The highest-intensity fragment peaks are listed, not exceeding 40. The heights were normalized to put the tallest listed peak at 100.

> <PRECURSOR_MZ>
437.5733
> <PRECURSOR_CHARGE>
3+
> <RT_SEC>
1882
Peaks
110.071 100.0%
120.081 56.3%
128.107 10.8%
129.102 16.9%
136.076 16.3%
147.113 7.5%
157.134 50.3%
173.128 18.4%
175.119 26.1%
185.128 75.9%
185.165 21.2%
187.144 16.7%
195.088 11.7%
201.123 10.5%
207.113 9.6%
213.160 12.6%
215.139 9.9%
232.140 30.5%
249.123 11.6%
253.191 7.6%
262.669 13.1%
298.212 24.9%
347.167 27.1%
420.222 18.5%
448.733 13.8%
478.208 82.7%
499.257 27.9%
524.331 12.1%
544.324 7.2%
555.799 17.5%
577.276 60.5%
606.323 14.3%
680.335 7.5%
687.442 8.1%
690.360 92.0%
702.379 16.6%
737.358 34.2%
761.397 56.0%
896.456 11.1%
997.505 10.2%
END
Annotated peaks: 175.119 y1, 702.379 y6, 420.222 y7++, 896.456 y8, 448.733 y8++, 997.505 y9, 499.257 y9++, 555.799 y10++, 606.323 y11++, 201.123 b2, 173.128 a2, 298.212 internal-ILA, 110.071 Imm-H
Call: VTLTGHDDILAR (prob. 99%)
Modifications: none | Calculated monoisotopic mass: 1309.6990 Da | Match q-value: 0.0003 | Observed mass: 1309.698 Da

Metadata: Proteins were subjected to digestion with trypsin. The instrument in this experiment was Orbitrap Exploris 480; ions were fragmented by HCD.